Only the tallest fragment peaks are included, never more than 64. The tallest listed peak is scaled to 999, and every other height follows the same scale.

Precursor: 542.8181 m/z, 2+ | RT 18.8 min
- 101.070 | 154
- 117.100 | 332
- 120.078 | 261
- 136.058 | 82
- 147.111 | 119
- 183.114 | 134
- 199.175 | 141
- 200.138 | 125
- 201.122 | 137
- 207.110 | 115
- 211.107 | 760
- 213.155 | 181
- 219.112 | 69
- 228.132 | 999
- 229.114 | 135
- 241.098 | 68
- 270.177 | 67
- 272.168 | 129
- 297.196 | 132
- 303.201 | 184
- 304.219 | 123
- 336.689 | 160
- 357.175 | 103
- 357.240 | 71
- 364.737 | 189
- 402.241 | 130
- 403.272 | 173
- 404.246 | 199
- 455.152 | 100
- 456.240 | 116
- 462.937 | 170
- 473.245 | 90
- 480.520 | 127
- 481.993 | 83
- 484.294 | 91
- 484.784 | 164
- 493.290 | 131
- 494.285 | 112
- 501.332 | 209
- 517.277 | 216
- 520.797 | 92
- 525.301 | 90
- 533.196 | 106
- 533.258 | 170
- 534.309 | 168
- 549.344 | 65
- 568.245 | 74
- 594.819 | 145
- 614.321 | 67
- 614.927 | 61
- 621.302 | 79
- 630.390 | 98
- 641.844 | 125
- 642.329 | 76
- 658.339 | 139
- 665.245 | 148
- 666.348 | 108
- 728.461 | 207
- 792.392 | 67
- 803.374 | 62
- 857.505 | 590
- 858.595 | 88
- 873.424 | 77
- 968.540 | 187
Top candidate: VQEVQVVGVK
Chance of being right: 0.99
Modifications: none
Elemental formula: C48H85N13O15
Calculated mass: 1083.6288 Da
Error: -6.6 ppm
Bond coverage: 7 of 9
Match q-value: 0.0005
Species: Homo sapiens
Order not shown by the fragments: G8-V9
Fragment annotation: 147.11 -> y1, 303.20 -> y3, 501.33 -> y5, 728.46 -> y7, 364.74 -> y7++, 857.51 -> y8, 493.29 -> y9++, 228.13 -> b2, 357.18 -> b3, 456.24 -> b4, 968.54 -> y9-NH3, 211.11 -> b2-NH3, 666.35 -> b6-NH3, 200.14 -> a2, 534.31 -> precursor-NH3++, 101.07 -> immonium Q

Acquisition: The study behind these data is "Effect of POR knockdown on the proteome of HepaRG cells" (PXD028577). Material from Homo sapiens was analysed. Conditions of this sample: strain: HepaRG; material: differentiated HepaRG cells; genotype: vector control. Proteins were proteolysed with trypsin. The data come from 6550 iFunnel Q-TOF LC/MS.